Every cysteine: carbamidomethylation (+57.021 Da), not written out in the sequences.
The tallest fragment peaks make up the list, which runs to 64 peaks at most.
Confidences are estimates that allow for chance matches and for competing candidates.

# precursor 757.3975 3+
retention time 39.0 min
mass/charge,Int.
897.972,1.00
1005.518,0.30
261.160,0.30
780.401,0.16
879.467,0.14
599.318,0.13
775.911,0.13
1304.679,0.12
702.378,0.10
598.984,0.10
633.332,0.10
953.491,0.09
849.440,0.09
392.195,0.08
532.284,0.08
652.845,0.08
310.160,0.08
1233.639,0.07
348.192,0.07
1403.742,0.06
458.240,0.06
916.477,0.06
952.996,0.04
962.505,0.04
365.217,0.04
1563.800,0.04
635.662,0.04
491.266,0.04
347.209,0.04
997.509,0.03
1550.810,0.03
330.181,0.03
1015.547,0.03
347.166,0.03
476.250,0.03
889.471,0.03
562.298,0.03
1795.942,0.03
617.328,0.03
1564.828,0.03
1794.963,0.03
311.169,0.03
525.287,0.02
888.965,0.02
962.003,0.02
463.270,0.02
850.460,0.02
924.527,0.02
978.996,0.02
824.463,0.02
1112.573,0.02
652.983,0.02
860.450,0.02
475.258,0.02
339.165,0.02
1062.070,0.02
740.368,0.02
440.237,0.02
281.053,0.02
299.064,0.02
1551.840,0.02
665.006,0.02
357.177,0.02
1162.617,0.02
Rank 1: FLSQPFFVAK[Biotin]VFTGKDGR
Estimated probability: 0.90
Mass error: -0.5 ppm | Matched intensity: 80% | Bonds covered: 15 of 17 | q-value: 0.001 | Protein match: ATP synthase subunit beta (atpD, Q1CX36) | Protein positions: 418-435 | Species: Myxococcus xanthus | Precursor neutral mass: 2269.171 Da
Interpreted peaks: y3 at 347.166 | y4 at 475.258 | y5 at 532.284 | y6 at 633.332 | y7 at 780.401 | y8 at 879.467 | y8++ at 440.237 | y9 at 1233.639 | y9++ at 617.328 | y10 at 1304.679 | y10++ at 652.845 | y11 at 1403.742 | y11++ at 702.378 | y12 at 1550.810 | y12++ at 775.911 | y13++ at 849.440 | y14++ at 897.972 | y15++ at 962.003 | y16++ at 1005.518 | y17++ at 1062.070 | b2 at 261.160 | b3 at 348.192 | b4 at 476.250 | b14 at 1795.942 | b15++ at 962.505 | y14-H2O++ at 888.965 | y15-H2O++ at 952.996 | b3-H2O at 330.181 | b4-H2O at 458.240 | b14-H2O++ at 889.471 | internal PFF at 392.195 | internal PFFV at 491.266 | internal VAK[Biotin] at 525.287 | internal PFFVA at 562.298 | internal PFFVAK[Biotin] at 916.477 | y15-H2O++ iso1 at 953.491

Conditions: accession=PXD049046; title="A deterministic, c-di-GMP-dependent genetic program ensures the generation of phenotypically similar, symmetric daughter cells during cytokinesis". Sample from Myxococcus xanthus. The sample: material: cells; treatment: biotin 100 µM and cephalexin 35 µg/ml; time: 4 h; medium: 1% CTT liquid medium; extract: streptavidin enrichment of biotinylated proteins, on-bead tryptic digest. Proteolytic enzyme: trypsin. Acquisition: HCD on Orbitrap Exploris 480.